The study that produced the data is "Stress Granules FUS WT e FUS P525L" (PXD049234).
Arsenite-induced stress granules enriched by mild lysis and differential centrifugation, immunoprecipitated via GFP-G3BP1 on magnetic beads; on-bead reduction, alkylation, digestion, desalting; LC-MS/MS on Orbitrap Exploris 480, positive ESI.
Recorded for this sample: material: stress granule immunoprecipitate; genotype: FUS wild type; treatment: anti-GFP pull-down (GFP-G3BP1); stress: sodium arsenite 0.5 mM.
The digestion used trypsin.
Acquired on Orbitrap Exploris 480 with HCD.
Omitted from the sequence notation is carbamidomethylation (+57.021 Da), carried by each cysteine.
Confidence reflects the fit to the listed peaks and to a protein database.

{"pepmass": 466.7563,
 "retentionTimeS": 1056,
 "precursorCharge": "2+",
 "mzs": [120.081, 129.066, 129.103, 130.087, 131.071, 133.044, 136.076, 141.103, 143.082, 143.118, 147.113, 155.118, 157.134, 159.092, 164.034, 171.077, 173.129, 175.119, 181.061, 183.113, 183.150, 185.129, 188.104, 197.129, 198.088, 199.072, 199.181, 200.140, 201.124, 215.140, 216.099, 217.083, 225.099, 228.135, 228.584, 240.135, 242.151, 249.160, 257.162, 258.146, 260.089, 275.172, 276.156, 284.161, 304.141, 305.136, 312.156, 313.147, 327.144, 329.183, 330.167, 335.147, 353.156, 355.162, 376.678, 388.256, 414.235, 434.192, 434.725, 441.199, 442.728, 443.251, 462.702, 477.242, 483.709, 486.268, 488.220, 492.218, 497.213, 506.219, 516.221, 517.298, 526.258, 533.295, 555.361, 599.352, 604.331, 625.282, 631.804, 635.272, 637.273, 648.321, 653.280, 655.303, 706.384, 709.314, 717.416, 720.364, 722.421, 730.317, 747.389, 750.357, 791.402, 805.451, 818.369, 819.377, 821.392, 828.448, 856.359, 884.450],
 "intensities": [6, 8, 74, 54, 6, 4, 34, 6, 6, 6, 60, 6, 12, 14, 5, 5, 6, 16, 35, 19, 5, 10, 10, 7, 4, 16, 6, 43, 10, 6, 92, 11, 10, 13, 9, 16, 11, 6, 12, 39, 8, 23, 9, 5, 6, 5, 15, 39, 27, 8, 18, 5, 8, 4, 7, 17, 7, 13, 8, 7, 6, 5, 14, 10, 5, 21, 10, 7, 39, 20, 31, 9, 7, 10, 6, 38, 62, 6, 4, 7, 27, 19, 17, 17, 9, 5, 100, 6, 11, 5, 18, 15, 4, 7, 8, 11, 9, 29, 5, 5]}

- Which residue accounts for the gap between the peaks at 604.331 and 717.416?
  Difference 113.085, in line with leucine or isoleucine (L/I) (residue mass 113.084).

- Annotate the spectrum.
  y1-H2O 129.103
y1-NH3 130.087
y1 147.113
a2 188.104
b2-H2O 198.088
b2-NH3 199.072
b2 216.099
y2-H2O 257.162
y2-NH3 258.146
y2 275.172
b3-NH3 312.156
b3 329.183
internal LSE 330.167
y3 388.256
y7-H2O^2 414.235
internal LSEL 443.251
y4 517.298
y5 604.331
y6 717.416
y7-NH3 828.448

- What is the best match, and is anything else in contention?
  SQLSELQK
Reliability: 0.99
Likely also present: HSQYHVDGSLEK, charge 3, m/z 467.23; its peaks: b2 225.099, y2 276.156, b3 353.156, b4 516.221, y5 533.295, y6 648.321, b5 653.280, y7 747.389, y8 884.450